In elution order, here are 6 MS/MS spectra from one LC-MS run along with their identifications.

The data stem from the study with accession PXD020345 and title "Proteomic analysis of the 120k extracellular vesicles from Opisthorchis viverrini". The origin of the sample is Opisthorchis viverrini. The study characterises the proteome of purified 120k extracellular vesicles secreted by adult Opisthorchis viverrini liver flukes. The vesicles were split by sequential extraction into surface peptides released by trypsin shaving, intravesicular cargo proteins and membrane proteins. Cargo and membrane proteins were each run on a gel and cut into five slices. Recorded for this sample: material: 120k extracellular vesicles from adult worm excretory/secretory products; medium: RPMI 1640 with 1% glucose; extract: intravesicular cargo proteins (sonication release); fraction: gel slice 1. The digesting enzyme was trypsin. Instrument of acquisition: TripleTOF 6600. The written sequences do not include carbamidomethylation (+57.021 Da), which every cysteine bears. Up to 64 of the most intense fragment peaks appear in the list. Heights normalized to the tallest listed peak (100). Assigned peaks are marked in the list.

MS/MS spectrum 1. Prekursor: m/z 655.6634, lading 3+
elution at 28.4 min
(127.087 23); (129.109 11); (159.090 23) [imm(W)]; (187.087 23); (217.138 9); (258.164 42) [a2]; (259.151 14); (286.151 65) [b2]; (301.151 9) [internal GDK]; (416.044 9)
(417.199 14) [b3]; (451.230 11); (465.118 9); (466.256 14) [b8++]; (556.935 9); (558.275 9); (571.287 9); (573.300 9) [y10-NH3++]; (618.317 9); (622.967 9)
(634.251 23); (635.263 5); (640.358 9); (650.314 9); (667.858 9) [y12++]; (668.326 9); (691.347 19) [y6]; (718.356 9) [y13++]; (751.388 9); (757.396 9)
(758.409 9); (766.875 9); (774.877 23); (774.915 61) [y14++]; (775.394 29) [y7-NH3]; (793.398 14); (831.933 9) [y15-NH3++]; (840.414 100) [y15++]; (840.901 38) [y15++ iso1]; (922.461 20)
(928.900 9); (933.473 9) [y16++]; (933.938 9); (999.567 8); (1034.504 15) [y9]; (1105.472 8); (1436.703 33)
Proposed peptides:
#1 VWMLTGDKLETAECIAK (prob. 90%)
Modifications: only the fixed ones
Calculated mass: 1963.9747 Da

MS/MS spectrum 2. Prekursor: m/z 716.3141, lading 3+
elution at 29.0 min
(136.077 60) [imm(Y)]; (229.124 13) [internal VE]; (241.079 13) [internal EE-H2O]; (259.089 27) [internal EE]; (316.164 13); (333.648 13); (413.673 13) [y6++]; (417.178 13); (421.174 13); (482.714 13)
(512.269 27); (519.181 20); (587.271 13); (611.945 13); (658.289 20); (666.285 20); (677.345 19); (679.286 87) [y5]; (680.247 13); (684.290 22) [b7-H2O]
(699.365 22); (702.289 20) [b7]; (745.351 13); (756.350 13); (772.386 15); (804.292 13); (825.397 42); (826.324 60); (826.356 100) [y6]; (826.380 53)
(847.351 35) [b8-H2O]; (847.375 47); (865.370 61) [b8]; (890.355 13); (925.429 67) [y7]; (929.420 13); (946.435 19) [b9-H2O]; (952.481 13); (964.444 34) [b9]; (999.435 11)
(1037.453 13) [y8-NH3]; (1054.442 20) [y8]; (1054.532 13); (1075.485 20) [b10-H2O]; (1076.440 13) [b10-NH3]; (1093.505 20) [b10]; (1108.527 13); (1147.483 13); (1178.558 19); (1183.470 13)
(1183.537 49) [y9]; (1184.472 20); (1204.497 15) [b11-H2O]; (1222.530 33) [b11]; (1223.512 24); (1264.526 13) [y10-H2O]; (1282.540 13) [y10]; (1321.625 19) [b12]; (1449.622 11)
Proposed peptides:
#1 QDAGQTTYVEEVFCNETR (prob. 90%)
Modifications: only the fixed ones
Calculated mass: 2145.9273 Da
From protein: C2 domain-containing protein (T265_03596, A0A074ZR69)
Species: Opisthorchis viverrini

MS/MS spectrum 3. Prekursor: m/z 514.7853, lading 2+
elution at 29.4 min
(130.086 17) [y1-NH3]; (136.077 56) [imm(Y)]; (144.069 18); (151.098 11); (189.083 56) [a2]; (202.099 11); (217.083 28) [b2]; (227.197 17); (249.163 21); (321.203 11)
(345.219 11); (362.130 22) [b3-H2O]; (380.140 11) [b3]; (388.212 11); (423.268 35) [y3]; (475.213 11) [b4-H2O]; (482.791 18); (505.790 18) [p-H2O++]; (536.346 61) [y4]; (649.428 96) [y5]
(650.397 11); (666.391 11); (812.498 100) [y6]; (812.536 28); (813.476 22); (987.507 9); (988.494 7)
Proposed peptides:
#1 DTYLLYLK (prob. 99%)
Modifications: none
Calculated mass: 1027.5590 Da
From protein: Phospholipase (T265_05014, A0A074ZXN8)
Species: Opisthorchis viverrini

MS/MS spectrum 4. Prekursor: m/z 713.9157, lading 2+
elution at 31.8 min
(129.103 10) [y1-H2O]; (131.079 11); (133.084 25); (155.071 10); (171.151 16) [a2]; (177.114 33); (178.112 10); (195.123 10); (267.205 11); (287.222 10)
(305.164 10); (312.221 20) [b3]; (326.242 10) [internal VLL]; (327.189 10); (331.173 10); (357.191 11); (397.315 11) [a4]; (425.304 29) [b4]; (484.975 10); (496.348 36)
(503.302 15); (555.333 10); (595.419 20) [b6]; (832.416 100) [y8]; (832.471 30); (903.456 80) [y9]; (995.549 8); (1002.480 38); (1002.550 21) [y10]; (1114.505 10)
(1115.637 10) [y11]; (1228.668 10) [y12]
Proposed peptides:
#1 VVLLVAPASDPFAK (prob. 90%)
Modifications: none
Calculated mass: 1425.8232 Da

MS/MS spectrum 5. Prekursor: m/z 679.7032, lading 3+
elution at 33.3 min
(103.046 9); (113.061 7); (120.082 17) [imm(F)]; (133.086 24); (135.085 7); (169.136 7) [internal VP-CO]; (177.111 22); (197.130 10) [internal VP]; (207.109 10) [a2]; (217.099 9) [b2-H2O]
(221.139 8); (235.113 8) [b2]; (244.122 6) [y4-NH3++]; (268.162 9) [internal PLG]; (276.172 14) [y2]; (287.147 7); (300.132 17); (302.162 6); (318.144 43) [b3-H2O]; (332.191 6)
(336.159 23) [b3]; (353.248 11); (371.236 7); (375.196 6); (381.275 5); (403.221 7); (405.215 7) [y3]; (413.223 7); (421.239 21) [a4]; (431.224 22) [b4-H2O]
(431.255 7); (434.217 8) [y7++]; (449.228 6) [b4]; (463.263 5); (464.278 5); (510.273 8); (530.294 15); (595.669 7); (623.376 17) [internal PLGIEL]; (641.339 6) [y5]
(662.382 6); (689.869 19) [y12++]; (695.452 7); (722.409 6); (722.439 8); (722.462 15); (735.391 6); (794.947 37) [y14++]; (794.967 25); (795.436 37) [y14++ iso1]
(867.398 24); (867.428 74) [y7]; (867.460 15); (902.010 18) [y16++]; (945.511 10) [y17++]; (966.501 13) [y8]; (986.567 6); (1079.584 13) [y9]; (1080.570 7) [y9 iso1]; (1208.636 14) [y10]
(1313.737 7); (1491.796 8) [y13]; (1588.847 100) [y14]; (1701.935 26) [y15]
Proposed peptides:
#1 FSTLPLGIELVPEHVETR (prob. 99%)
Modifications: none
Calculated mass: 2036.0942 Da
From protein: C2 domain-containing protein (T265_08582, A0A074ZD10)
Species: Opisthorchis viverrini

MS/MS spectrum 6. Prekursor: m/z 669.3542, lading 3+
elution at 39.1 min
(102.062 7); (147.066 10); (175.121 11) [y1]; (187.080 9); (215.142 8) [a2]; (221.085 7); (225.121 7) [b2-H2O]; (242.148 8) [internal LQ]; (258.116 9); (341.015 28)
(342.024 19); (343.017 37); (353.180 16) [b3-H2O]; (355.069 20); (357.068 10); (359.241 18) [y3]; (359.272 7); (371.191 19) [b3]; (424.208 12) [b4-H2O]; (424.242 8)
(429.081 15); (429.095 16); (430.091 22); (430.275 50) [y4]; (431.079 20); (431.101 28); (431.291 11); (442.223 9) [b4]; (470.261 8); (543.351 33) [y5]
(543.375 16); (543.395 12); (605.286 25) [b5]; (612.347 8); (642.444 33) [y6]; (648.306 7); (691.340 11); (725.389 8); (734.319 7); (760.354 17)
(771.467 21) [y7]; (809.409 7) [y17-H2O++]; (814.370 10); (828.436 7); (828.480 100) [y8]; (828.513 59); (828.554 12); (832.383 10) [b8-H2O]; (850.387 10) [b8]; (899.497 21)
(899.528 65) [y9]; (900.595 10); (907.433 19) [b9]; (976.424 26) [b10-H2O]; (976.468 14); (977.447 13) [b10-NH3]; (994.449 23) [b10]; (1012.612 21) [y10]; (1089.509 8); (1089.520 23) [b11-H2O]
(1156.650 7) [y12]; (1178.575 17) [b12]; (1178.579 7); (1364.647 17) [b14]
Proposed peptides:
#1 ELQAYSSAGSIAGEVLAAIR (prob. 99%)
Modifications: none
Calculated mass: 2005.0480 Da